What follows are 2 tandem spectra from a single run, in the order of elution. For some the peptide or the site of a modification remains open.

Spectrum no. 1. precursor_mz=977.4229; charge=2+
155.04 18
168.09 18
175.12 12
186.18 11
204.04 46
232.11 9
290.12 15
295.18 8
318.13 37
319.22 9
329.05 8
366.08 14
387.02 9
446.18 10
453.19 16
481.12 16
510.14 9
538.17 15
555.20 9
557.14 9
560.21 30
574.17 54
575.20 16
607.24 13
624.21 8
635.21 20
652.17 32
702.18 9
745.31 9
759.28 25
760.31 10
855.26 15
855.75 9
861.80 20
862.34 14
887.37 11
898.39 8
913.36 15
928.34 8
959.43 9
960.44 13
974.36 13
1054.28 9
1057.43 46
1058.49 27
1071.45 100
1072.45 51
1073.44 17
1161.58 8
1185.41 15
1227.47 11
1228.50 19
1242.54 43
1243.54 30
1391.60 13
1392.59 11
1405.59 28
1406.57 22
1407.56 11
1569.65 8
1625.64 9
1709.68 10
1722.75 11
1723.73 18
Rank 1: C(cam)APGYYGNPSQGQPC(pam)QR
Probability: 0.70
Also possible: none
Matched peaks: y1 +R 175.12, y4 +PC(pam)Q 574.17, y5 +Q 702.18, y6 +G 759.28, y7 +Q 887.37, y8 +S 974.36, y9 +P 1071.45, y10 +N 1185.41, y11 +G 1242.54, y12 +Y 1405.59, y14 +GY 1625.64, y15 +P 1722.75, y15 2+ 861.80, b2 +C(cam)A 232.11, b3 +P 329.05, y4-NH3 557.14, a2 204.04, a8 855.26, y4 M+1 575.20, y6 M+1 760.31, y9 M+1 1072.45, y11 M+1 1243.54, y12 M+1 1406.57

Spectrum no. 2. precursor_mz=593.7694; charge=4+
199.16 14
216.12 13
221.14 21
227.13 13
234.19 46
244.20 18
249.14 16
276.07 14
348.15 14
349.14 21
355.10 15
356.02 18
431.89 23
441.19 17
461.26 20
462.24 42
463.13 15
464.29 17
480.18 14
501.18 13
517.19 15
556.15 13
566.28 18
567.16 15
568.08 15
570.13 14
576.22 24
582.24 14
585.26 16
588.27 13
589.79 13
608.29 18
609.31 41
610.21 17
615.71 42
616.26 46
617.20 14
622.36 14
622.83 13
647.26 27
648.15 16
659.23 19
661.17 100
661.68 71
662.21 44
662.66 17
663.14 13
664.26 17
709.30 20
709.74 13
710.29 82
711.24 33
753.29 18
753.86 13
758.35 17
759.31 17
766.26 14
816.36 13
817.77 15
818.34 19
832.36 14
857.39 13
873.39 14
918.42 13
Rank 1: YSEHFSIHC(cam)C(cam)PPFTFLN(deam)SK
Probability: 0.95
Also possible: none
Matched peaks: y2 +SK 234.19, y3 +N(deam) 349.14, y4 +L 462.24, y5 +F 609.31, y6 +T 710.29, y7 +F 857.39, b4 517.19, b5 +F 664.26, b8 2+ +SIH 501.18, b10 2+ +C(cam)C(cam) 661.17, b11 2+ +P 709.74, b12 2+ +P 758.35, y2-H2O 216.12, y4 M+1 463.13, y5 M+1 610.21, y6 M+1 711.24

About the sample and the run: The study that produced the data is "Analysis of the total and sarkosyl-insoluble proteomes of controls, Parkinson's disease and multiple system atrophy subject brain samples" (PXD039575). The biological source of the sample is Homo sapiens. The study examines the protein composition of alpha-synuclein inclusions in Parkinson's disease and multiple system atrophy. Total solubilized and sarkosyl-insoluble extracts of post-mortem brain tissue from patients and control subjects were compared by label-free proteomics, which was also used to quantify alpha-synuclein in homogenates and insoluble pellets. The proteins had been digested by trypsin. Instrument: Orbitrap Fusion Lumos (fragmentation by HCD). Fragment masses are of low resolution, good to about 0.5 m/z.